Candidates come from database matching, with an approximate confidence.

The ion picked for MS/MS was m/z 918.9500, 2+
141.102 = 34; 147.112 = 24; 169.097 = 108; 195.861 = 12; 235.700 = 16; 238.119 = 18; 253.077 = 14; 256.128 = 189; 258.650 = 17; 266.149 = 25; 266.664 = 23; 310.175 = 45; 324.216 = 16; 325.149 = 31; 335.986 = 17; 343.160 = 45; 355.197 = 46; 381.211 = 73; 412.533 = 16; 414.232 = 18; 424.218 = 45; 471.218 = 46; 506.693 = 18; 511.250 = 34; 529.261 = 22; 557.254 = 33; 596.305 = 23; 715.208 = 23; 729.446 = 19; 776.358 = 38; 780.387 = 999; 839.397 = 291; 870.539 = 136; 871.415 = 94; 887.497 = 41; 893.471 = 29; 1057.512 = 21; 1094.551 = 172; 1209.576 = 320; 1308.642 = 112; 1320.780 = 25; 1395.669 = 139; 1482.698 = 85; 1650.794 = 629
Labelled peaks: 780.39 y7, 1650.79 y16, 1209.58 y11, 256.13 internal SPA, 1094.55 y10, 1395.67 y13, 1308.64 y12, 169.10 b2-H2O, 1482.70 y14, 381.21 y3, 355.20 b4, 471.22 internal PSSQA, 310.18 y2, 343.16 internal SPAS, 424.22 b5-H2O, 511.25 b6-H2O, 557.25 internal PASSVD, 893.47 y8, 266.15 b3-H2O, 147.11 y1, 596.31 y5, 529.26 b6, 1057.51 b11, 238.12 internal SPA-H2O
Ranking:
* VSPASSVDSNIPSSQAYK - 99%
Mods: none | Calculated mass: 1835.8901 Da | Mass error: -2.5 ppm | Share of listed intensity explained: 79% | Protein: AF4/FMR2 family member 4 (Aff4, Q9ESC8) | Species: Mus musculus

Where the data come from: The sample is from Mus musculus. Experimental condition: material: RNA pull-down eluate from differentiated neuronal cell lysate; extract: desthiobiotinylated RNA affinity purification. The peptides come from proteins digested with trypsin. Instrument = Q Exactive HF. Processing: isotope clusters collapsed and converted to charge 1; other peaks left as measured.